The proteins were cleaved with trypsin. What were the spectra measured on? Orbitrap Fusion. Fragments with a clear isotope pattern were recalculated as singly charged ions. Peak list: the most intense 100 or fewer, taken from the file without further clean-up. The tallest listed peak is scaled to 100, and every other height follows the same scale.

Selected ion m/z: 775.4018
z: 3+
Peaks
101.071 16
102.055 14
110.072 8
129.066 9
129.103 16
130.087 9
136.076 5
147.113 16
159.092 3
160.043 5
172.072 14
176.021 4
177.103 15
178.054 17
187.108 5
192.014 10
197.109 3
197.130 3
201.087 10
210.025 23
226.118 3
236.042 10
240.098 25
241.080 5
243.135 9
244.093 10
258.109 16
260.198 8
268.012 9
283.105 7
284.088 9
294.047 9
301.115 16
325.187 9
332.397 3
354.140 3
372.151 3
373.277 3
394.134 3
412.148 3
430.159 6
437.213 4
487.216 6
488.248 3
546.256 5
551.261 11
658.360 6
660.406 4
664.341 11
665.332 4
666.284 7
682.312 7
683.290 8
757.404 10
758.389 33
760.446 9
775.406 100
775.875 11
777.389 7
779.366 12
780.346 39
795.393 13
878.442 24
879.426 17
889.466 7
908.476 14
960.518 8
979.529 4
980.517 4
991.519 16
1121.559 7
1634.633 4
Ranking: {"DSLHQTIIAEQQAEGC[Carbamidomethyl]GLIIK": 0.99}
Mods: carbamidomethylation on C16; Calculated monoisotopic mass: 2323.1842 Da; Precursor error: -0.3 ppm; Backbone bonds with an ion: 10 of 20; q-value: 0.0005; Neutral mass: 2323.184 Da
Marked peaks:
101.071 imm Q
102.055 imm E
110.072 imm H
129.103 y(1)-H2O
130.087 y(1)-NH3
147.113 y(1)
260.198 y(2)
373.277 y(3)
664.341 y(12)-H2O++
682.312 b(6)
760.446 y(7)
777.389 b(7)-H2O
795.393 b(7)
889.466 y(8)
908.476 b(8)
960.518 y(9)
979.529 b(9)